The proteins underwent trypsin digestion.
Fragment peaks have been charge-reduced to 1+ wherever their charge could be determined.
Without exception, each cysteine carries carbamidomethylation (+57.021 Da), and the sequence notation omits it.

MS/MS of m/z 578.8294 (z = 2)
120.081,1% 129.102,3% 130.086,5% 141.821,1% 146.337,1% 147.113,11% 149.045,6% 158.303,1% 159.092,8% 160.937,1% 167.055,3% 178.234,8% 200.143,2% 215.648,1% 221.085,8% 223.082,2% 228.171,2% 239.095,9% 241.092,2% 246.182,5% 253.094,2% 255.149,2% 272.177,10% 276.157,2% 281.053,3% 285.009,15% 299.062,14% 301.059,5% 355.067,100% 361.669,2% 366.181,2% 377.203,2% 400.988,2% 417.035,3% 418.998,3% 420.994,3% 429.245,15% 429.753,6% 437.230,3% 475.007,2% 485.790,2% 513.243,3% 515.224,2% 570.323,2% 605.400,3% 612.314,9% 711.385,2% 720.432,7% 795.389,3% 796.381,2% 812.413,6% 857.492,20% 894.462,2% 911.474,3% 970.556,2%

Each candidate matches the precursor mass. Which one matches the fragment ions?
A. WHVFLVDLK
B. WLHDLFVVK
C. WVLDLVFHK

It's B: WLHDLFVVK. The b and y ions that match come to 3 for A, 11 for B and 3 for C.

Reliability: very strong
Assignments:
mz,ion
857.492,y7
429.245,y7^2
147.113,y1
272.177,a2
159.092,immonium W
720.432,y6
812.413,b6
246.182,y2
130.086,y1-17
129.102,y1-18
437.230,b3
513.243,internal-HDLF
605.400,y5
911.474,b7
970.556,y8
570.323,precursor-17^2
485.790,y8^2
228.171,y2-18
366.181,internal-LHD
120.081,immonium F